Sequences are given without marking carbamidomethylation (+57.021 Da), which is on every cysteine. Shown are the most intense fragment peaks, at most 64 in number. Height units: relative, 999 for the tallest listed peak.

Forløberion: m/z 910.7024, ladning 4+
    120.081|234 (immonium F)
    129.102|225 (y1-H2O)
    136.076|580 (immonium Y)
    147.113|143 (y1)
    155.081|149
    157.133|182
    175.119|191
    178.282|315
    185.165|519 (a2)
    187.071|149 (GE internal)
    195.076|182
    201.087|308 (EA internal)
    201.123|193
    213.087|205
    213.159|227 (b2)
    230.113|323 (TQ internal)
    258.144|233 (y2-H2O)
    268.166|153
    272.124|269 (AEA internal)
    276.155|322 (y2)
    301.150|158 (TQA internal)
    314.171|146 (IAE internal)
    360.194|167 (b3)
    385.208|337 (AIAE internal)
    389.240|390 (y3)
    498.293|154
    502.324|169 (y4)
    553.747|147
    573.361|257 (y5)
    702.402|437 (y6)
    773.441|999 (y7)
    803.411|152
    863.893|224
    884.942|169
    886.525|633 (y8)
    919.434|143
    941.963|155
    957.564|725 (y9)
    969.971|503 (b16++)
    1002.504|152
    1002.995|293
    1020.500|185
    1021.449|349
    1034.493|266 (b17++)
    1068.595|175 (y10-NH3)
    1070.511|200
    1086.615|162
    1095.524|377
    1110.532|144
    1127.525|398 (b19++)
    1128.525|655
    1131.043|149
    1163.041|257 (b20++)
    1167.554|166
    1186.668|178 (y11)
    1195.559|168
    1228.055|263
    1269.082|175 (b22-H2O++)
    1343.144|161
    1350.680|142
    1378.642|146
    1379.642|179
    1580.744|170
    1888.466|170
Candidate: VIM[+15.9949]AFQM[+15.9949]HFRPTLYNGEADAETQAIAEALLEK, high, 99%
Modifications: oxidation on M3 and oxidation on M7 | Elemental formula: C161H251N41O51S2 | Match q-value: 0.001 | Source protein: N-acetylmuramoyl-L-alanine amidase AmiD (amiD, P75820) | Position in protein: 241-272 | Protein's organism: Escherichia coli | Order taken from the database: V1-I2, A4-G16, A18-D19, T22-Q23

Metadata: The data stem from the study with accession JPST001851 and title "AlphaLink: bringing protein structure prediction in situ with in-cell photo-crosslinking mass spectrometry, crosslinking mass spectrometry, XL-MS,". The sample material stems from Escherichia coli. Escherichia coli K12 cells were grown with the photo-reactive amino acid photo-leucine and UV crosslinked in vivo; the membrane fraction was digested and crosslinked peptides enriched by strong cation exchange and size-exclusion chromatography. The crosslinks serve as distance restraints for AlphaLink, a modified AlphaFold2 that integrates experimental contacts into structure prediction. Experimental condition: run type: fraction series; strain: K12; material: cells; treatment: photo-leucine labelling and in-cell UV crosslinking; dose: 0.75 mM photo-leucine; time: 22 h growth; medium: M9 minimal medium with 0.2% glucose; extract: membrane fraction, crosslinked peptides enriched by SCX and SEC; fraction: SCX18_SEC6. The peptides result from digestion with trypsin. The data come from Orbitrap Fusion Lumos.